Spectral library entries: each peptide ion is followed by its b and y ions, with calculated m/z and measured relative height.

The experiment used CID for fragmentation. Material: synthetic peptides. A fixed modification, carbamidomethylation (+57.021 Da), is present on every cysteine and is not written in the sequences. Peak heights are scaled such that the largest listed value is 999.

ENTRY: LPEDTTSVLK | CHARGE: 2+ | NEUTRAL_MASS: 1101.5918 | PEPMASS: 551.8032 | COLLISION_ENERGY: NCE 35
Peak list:
211.144=34 [b2]
260.197=41 [y2]
274.176=2 [y5 2+]
340.187=28 [b3]
359.265=16 [y3]
382.213=13 [y7 2+]
446.297=57 [y4]
446.735=57 [y8 2+]
455.214=50 [b4]
495.261=999 [y9 2+]
547.345=7 [y5]
556.261=6 [b5]
648.393=71 [y6]
657.309=18 [b6]
744.341=17 [b7]
763.420=112 [y7]
843.409=37 [b8]
892.462=225 [y8]
956.494=46 [b9]
989.515=87 [y9]

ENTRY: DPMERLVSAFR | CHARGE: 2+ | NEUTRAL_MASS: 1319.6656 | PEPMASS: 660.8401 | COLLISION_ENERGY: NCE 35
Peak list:
213.087=1 [b2]
290.166=1 [y5 2+]
315.139=1 [b5 2+]
322.187=1 [y2]
344.127=1 [b3]
393.224=1 [y3]
421.215=1 [b7 2+]
424.759=13 [y7 2+]
473.170=1 [b4]
480.257=4 [y4]
489.280=2 [y8 2+]
500.250=2 [b9 2+]
554.800=12 [y9 2+]
573.784=3 [b10 2+]
579.325=3 [y5]
603.327=999 [y10 2+]
629.271=6 [b5]
692.409=4 [y6]
742.355=1 [b6]
841.424=2 [b7]
848.510=1 [y7]
928.456=1 [b8]
977.553=1 [y8]
999.493=2 [b9]
1108.593=1 [y9]
1146.561=3 [b10]
1205.646=1 [y10]

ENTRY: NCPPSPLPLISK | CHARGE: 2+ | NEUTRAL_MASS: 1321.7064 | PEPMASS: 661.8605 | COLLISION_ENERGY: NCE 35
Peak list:
234.145=11 [y2]
275.081=296 [b2]
347.229=5 [y3]
372.134=38 [b3]
384.255=2 [y7 2+]
427.771=1 [y8 2+]
460.313=2 [y4]
469.186=5 [b4]
476.297=3 [y9 2+]
524.824=999 [y10 2+]
556.218=20 [b5]
557.366=46 [y5]
604.839=58 [y11 2+]
653.271=66 [b6]
670.450=1 [y6]
766.355=25 [b7]
767.503=58 [y7]
854.535=8 [y8]
863.408=1 [b8]
951.587=71 [y9]
976.492=7 [b9]
1048.640=928 [y10]
1089.576=27 [b10]
1176.608=5 [b11]

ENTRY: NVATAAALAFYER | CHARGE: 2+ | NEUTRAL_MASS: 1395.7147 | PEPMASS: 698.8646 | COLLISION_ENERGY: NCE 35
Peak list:
214.119=46 [b2]
285.156=53 [b3]
304.162=88 [y2]
386.203=54 [b4]
457.241=47 [b5]
467.225=441 [y3]
506.267=2 [y9 2+]
528.278=111 [b6]
556.790=2 [y10 2+]
592.309=29 [y11 2+]
599.315=169 [b7]
614.293=999 [y4]
685.330=597 [y5]
712.399=233 [b8]
783.436=574 [b9]
798.414=490 [y6]
869.452=388 [y7]
930.504=296 [b10]
940.489=419 [y8]
1011.526=187 [y9]
1093.568=120 [b11]
1112.573=192 [y10]
1183.611=290 [y11]
1222.610=57 [b12]

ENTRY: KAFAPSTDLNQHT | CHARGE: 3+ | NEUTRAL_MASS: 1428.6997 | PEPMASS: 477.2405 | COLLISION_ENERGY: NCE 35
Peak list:
129.066=1 [y2 2+]
174.108=1 [b3 2+]
200.139=12 [b2]
209.626=2 [b4 2+]
257.124=60 [y2]
301.668=3 [b6 2+]
347.208=82 [b3]
385.183=150 [y3]
418.245=670 [b4]
499.226=999 [y4]
506.738=142 [y9 2+]
515.298=133 [b5]
523.269=150 [b10 2+]
542.257=55 [y10 2+]
602.330=159 [b6]
612.310=277 [y5]
615.791=44 [y11 2+]
651.310=122 [y12 2+]
655.828=171 [b12 2+]
703.377=115 [b7]
727.337=207 [y6]
818.404=251 [b8]
828.385=28 [y7]
915.417=10 [y8]
931.488=40 [b9]
1012.469=1 [y9]
1045.531=2 [b10]
1083.506=1 [y10]

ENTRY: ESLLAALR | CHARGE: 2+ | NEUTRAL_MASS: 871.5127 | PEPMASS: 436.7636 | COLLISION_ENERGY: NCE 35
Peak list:
175.119=142 [y1]
217.082=22 [b2]
272.184=15 [y5 2+]
288.203=433 [y2]
328.726=62 [y6 2+]
330.166=55 [b3]
359.240=999 [y3]
372.242=5 [y7 2+]
430.277=975 [y4]
443.250=13 [b4]
514.287=35 [b5]
543.361=205 [y5]
585.324=15 [b6]
656.445=63 [y6]
698.408=10 [b7]
743.477=4 [y7]

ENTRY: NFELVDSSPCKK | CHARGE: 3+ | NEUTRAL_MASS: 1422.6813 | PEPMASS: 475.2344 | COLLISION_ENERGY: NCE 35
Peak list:
138.108=1 [y2 2+]
147.113=4 [y1]
218.123=8 [y3 2+]
262.119=148 [b2]
266.649=6 [y4 2+]
275.208=5 [y2]
310.165=7 [y5 2+]
353.681=150 [y6 2+]
391.161=61 [b3]
411.195=85 [y7 2+]
435.238=3 [y3]
504.245=13 [b4]
532.291=15 [y4]
581.792=999 [y10 2+]
603.314=12 [b5]
619.323=9 [y5]
639.295=6 [b11 2+]
655.326=233 [y11 2+]
706.355=15 [y6]
718.341=15 [b6]
805.373=1 [b7]
821.382=9 [y7]
892.405=1 [b8]
920.451=2 [y8]
1033.535=1 [y9]
1149.488=1 [b10]

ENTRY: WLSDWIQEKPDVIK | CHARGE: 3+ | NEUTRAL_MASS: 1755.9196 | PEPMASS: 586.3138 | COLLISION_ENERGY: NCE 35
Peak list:
180.136=2 [y3 2+]
260.197=5 [y2]
286.176=3 [y5 2+]
300.171=94 [b2]
350.224=9 [y6 2+]
359.265=18 [y3]
387.203=12 [b3]
414.745=8 [y7 2+]
474.292=5 [y4]
478.774=70 [y8 2+]
502.230=15 [b4]
535.316=148 [y9 2+]
571.345=146 [y5]
628.356=94 [y10 2+]
642.325=2 [b10 2+]
685.869=60 [y11 2+]
688.309=4 [b5]
699.440=12 [y6]
699.838=12 [b11 2+]
729.385=999 [y12 2+]
749.372=1 [b12 2+]
785.927=131 [y13 2+]
801.393=4 [b6]
805.914=43 [b13 2+]
828.483=6 [y7]
929.452=4 [b7]
956.541=2 [y8]
1058.494=1 [b8]
1186.589=1 [b9]

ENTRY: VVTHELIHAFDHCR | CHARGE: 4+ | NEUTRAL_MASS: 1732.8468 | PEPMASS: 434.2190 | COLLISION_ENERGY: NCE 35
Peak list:
158.074=8 [y3 3+]
168.078=3 [y2 2+]
175.119=29 [y1]
196.417=7 [y4 3+]
199.144=667 [b2]
219.129=24 [b4 2+]
236.608=355 [y3 2+]
245.439=9 [y5 3+]
283.650=23 [b5 2+]
294.121=47 [y4 2+]
300.192=63 [b3]
314.805=557 [y7 3+]
334.191=17 [b9 3+]
335.150=252 [y2]
340.192=39 [b6 2+]
352.500=49 [y8 3+]
367.656=67 [y5 2+]
383.213=73 [b10 3+]
390.194=185 [y9 3+]
396.734=51 [b7 2+]
403.174=573 [y6 2+]
421.556=93 [b11 3+]
437.251=7 [b4]
465.264=138 [b8 2+]
467.242=107 [b12 3+]
471.704=530 [y7 2+]
472.209=502 [y3]
478.895=656 [y11 3+]
500.782=16 [b9 2+]
528.246=300 [y8 2+]
566.293=65 [b5]
574.317=169 [b10 2+]
584.788=240 [y9 2+]
587.235=124 [y4]
631.830=394 [b11 2+]
649.309=999 [y10 2+]
679.377=127 [b6]
700.359=9 [b12 2+]
717.838=156 [y11 2+]
734.304=173 [y5]
768.362=18 [y12 2+]
792.461=91 [b7]
805.341=104 [y6]
929.520=1 [b8]
942.400=10 [y7]
1000.557=2 [b9]
1055.484=2 [y8]

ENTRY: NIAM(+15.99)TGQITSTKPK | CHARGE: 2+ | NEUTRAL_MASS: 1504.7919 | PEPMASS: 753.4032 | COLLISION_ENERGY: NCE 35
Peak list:
228.134=44 [b2]
244.166=112 [y2]
299.171=72 [b3]
372.261=66 [y3]
446.207=40 [b4]
473.308=41 [y4]
480.280=17 [y9 2+]
530.803=43 [y10 2+]
547.254=42 [b5]
560.340=156 [y5]
604.276=101 [b6]
604.321=101 [y11 2+]
639.840=999 [y12 2+]
661.388=321 [y6]
680.350=27 [b13 2+]
696.382=129 [y13 2+]
732.334=43 [b7]
774.472=118 [y7]
845.419=90 [b8]
902.531=92 [y8]
946.466=92 [b9]
959.552=264 [y9]
1033.498=37 [b10]
1060.600=289 [y10]
1134.546=49 [b11]
1207.635=154 [y11]
1262.641=135 [b12]
1278.672=206 [y12]
1359.694=32 [b13]
1391.756=3 [y13]

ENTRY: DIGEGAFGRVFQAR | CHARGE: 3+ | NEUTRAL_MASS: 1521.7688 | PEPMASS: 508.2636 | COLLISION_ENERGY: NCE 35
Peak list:
175.119=14 [y1]
229.118=843 [b2]
246.156=34 [y2]
261.145=16 [y4 2+]
286.140=83 [b3]
310.679=10 [y5 2+]
374.215=46 [y3]
388.730=32 [y6 2+]
415.182=249 [b4]
417.241=175 [y7 2+]
452.220=135 [b9 2+]
472.204=91 [b5]
490.775=446 [y8 2+]
501.754=151 [b10 2+]
521.283=110 [y4]
526.293=115 [y9 2+]
543.241=77 [b6]
554.804=999 [y10 2+]
575.288=37 [b11 2+]
619.325=439 [y11 2+]
620.352=96 [y5]
639.317=136 [b12 2+]
674.836=28 [b13 2+]
690.309=64 [b7]
704.378=40 [y13 2+]
747.331=9 [b8]
776.453=2 [y6]
833.474=7 [y7]
903.432=12 [b9]
980.542=1 [y8]
1002.500=11 [b10]
1108.601=1 [y10]
1149.569=1 [b11]